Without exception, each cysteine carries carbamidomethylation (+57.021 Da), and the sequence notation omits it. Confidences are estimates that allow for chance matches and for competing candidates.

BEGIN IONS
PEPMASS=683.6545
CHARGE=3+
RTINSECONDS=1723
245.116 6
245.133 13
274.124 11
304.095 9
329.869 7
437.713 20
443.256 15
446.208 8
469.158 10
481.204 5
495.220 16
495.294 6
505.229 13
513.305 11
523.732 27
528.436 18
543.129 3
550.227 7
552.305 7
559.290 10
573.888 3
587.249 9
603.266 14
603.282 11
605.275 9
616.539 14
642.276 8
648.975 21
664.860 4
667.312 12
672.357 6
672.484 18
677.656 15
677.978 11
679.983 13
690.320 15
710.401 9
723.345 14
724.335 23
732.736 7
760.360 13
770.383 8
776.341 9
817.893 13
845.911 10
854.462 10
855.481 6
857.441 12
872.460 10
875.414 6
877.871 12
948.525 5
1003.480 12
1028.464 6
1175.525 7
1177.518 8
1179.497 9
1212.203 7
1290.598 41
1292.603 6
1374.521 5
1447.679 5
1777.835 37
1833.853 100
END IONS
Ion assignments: 690.320 is y6 | 437.713 is y8++ +PS | 495.220 is y9++ +D | 523.732 is y10++ +G | 1177.518 is y11 +M | 1290.598 is y12 +L | 1833.853 is y19 | 603.266 is b7 | 872.460 is b10 +GVL | 1003.480 is b11 +M | 1175.525 is b13 +GD | 1028.464 is y10-H2O | 642.276 is b8-H2O | 677.656 is precursor-H2O+++ | 677.978 is precursor-NH3+++ | 304.095 is int. MGD
Top hit: SQGSGSVGVLMGDPSGGYHTR [0.90]
Molecular formula: C84H133N27O31S
Theoretical neutral mass: 2047.9382 Da
Share of listed intensity explained: 39%
Cleavages seen: 8 of 20
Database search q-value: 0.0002
Protein's organism: Caulobacter vibrioides
Precursor neutral mass: 2047.942 Da
Residues the ladder does not order: S1-Q2, G3-V7, G8-V9, P14-S15, G16-R21

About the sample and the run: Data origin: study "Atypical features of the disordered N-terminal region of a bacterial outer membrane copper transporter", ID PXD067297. The specimen is from Caulobacter vibrioides NA1000. Recorded for this sample: strain: NA1000; medium: PYE. Proteins were digested with trypsin. Data were collected on timsTOF Pro.